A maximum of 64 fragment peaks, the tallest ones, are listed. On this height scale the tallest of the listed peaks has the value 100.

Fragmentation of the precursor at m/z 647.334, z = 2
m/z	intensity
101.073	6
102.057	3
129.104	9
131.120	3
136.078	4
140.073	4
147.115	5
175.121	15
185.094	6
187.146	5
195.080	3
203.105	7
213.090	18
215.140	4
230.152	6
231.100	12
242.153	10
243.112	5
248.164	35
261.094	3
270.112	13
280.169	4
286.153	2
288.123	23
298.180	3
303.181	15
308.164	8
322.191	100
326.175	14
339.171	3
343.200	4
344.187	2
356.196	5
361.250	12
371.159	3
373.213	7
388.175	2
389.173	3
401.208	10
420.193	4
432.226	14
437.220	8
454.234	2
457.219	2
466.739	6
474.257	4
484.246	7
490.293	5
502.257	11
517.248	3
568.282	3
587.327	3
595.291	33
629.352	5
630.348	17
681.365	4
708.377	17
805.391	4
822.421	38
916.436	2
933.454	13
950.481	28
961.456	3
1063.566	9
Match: ETIQNLYEQR (prob. 0.99)
Modifications: none
Formula: C55H88N16O20
Calculated mass: 1292.6361 Da
Share of listed intensity explained: 47%
Bonds covered: 8 of 9
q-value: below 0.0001
Matched peaks: 101.073 -> imm. Q; 102.057 -> a1+; 136.078 -> imm. Y; 175.121 -> y1+; 187.146 -> int(TI-CO); 203.105 -> a2+; 213.090 -> b2-H2O+; 215.140 -> int(TI); 231.100 -> b2+; 242.153 -> int(IQ); 243.112 -> int(QN); 286.153 -> y2-NH3+; 303.181 -> y2+; 326.175 -> b3-H2O+; 343.200 -> int(TIQ); 344.187 -> b3+; 356.196 -> int(IQN); 432.226 -> y3+; 454.234 -> b4-H2O+; 466.739 -> y7-H2O++; 568.282 -> b5-H2O+; 595.291 -> y4+; 681.365 -> b6-H2O+; 708.377 -> y5+; 805.391 -> y6-NH3+; 822.421 -> y6+; 933.454 -> y7-NH3+; 950.481 -> y7+; 1063.566 -> y8+

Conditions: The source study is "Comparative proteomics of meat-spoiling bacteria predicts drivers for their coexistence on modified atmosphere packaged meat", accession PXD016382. Sample details: material: bacterial cells; medium: meat simulation medium; time: exponential growth phase. Enzymatic digestion was performed using trypsin. Fragmentation was carried out by HCD, with Q Exactive HF-X as the instrument.